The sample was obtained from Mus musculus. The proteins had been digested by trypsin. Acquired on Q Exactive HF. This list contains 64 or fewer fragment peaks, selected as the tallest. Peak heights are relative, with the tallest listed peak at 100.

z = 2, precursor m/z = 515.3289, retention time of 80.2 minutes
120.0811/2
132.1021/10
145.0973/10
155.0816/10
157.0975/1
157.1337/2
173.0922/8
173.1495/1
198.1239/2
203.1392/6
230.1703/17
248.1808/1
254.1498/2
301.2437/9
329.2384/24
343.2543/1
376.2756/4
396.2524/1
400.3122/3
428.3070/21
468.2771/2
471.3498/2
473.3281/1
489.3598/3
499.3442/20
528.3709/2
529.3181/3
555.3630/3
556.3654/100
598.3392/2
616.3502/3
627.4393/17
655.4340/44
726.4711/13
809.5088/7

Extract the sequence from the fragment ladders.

The precursor m/z of 515.3289 at charge 2+ translates to a neutral mass of 1028.643 Da.

b series | from N-terminus | start H+ (1.007):
b1 329.2384: +328.2311 = V with the terminal +229.16
b2 428.3070: +99.0686 = V
b3 499.3442: +71.0372 = A
b4 556.3654: +57.0212 = G
b5 655.4340: +99.0686 = V
b6 726.4711: +71.0371 = A
From the last b ion to the whole peptide (MH+, less water): 285.17 = an unassigned stretch

Result: (+229.16)-VVAGVA<gap 285.17>, incomplete where a mass is shown.

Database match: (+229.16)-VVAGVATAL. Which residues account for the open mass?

285.17 = TAL (calculated 285.169)
Peptide mass: 1028.643 Da (calculated).

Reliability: very strong
Peak annotations: 132.1021 y1; 203.1392 y2; 329.2384 b1; 428.3070 b2; 499.3442 b3; 556.3654 b4; 655.4340 b5; 726.4711 b6; 809.5088 b7-H2O; 301.2437 a1; 400.3122 a2; 471.3498 a3; 528.3709 a4; 627.4393 a5; 145.0973 internal AT-CO; 155.0816 internal AT-H2O; 157.0975 internal GV; 173.0922 internal AT; 230.1703 cleaved tag